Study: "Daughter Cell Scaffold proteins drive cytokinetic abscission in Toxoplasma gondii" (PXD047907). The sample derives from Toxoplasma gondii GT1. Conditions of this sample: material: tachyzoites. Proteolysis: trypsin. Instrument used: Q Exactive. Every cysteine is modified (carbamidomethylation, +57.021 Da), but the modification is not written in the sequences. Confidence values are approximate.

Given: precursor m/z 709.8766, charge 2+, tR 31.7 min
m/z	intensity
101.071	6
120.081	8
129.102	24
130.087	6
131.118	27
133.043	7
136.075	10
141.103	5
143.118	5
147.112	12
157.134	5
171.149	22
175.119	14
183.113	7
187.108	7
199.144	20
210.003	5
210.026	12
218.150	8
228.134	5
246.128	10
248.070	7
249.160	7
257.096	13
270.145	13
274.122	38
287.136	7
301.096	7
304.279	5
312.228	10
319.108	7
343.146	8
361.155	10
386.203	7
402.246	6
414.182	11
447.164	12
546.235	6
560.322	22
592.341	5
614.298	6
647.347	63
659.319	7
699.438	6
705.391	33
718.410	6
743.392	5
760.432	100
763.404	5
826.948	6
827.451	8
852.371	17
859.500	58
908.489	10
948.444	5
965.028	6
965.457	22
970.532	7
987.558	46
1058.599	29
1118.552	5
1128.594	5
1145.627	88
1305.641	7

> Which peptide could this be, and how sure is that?
- ICSAQVLSGTGGLR: almost certain, 99%

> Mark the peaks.
760.43 -> y8, 1145.63 -> y12, 647.35 -> y7, 859.50 -> y9, 987.56 -> y10, 274.12 -> b2, 1058.60 -> y11, 175.12 -> y1, 447.16 -> internal CSAQ, 414.18 -> b4-H2O, 361.16 -> b3, 246.13 -> a2, 343.15 -> b3-H2O, 301.10 -> internal CSA-H2O, 319.11 -> internal CSA, 287.14 -> internal SAQ, 133.04 -> imm C(cam), 248.07 -> internal CS, 970.53 -> y10-NH3, 386.20 -> internal SAQV, 659.32 -> b6, 402.25 -> y4, 101.07 -> imm Q, 1128.59 -> y12-NH3, 228.13 -> internal QV